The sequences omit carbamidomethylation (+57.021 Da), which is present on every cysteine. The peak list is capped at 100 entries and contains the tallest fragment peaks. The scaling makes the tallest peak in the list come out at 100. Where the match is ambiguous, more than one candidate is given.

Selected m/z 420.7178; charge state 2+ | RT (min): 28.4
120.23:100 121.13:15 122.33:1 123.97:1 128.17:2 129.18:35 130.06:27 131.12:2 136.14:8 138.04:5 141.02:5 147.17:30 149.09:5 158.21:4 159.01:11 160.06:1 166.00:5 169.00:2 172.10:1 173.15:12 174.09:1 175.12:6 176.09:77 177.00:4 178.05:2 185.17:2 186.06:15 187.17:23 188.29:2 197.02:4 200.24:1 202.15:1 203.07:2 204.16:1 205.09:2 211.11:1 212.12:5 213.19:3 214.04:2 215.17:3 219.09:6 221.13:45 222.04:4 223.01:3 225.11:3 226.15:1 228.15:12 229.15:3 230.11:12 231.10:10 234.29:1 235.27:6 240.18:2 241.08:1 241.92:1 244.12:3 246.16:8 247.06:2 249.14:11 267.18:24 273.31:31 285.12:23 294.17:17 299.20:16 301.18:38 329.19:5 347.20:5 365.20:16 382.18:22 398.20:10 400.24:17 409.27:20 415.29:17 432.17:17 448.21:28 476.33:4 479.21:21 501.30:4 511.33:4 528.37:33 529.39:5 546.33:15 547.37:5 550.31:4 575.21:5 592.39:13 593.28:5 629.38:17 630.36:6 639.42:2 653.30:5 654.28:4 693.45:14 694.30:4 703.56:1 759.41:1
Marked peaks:
129.18,y1-H2O
147.17,y1
221.13,a2
249.14,b2
294.17,y2
365.20,y3
476.33,b4
479.21,y4
575.21,y5-NH3
592.39,y5
593.28,y5 isotope
693.45,y6
Top hit: FTINAM[Oxidation]K
Certainty: 99%
Modifications: oxidation on M6
Error: -0.1 ppm
Explained intensity: 21%
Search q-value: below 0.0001
Protein match: Adenosine deaminase (add, A0QT14)
Residues whose order the peaks leave open: none

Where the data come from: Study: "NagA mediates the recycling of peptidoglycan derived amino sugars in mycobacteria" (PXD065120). In terms of species, the sample is from Mycolicibacterium smegmatis. The sample: material: whole cells; medium: Middlebrook 7H9; time: mid-exponential phase (OD600 0.8); genotype: nagA deletion mutant. Cleaved with trypsin. Spectra were acquired on Orbitrap Fusion. MS2 resolution: low (0.5 m/z tolerance).